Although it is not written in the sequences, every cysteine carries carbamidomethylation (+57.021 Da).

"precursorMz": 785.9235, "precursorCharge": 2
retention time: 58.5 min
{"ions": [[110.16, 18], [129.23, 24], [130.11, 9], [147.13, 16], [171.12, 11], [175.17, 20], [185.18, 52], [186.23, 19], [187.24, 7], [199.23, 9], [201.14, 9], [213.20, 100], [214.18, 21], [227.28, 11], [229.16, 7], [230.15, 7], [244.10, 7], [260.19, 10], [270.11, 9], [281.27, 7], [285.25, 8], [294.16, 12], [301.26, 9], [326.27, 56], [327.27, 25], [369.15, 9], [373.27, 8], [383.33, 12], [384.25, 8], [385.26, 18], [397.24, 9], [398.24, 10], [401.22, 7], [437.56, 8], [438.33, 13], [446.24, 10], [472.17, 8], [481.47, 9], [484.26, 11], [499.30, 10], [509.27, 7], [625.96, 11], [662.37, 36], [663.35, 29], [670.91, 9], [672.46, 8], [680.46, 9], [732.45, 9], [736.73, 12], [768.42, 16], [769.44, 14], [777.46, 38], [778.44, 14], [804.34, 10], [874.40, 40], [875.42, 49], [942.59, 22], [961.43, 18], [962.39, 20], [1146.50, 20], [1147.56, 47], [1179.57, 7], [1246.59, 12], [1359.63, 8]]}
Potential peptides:
1. VLLVGQSPN[Deamidated]SELSAR: 0.95
Modifications: deamidation on N9 | Molecular formula: C67H115N19O24 | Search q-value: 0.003
Labelled peaks: {"y1": 175.17, "a2": 185.18, "b2": 213.20, "y2-NH3": 229.16, "b3": 326.27, "a4": 397.24, "y4": 446.24, "y9-H2O++": 472.17, "y9++": 481.47, "y6": 662.37, "b7-NH3": 680.46, "y8": 874.40, "y9": 961.43, "y11": 1146.50}

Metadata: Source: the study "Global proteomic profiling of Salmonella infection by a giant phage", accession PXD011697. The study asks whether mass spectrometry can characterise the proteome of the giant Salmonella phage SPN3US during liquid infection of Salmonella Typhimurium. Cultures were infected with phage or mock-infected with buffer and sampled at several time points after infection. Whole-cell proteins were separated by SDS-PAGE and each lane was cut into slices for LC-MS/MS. Experimental condition: organism: Salmonella enterica serovar Typhimurium; material: cells; medium: M9CA medium with glucose. Proteins were proteolysed with trypsin. The peptides were measured on Orbitrap Fusion Lumos. Expect fragment mass errors of up to 0.5 m/z.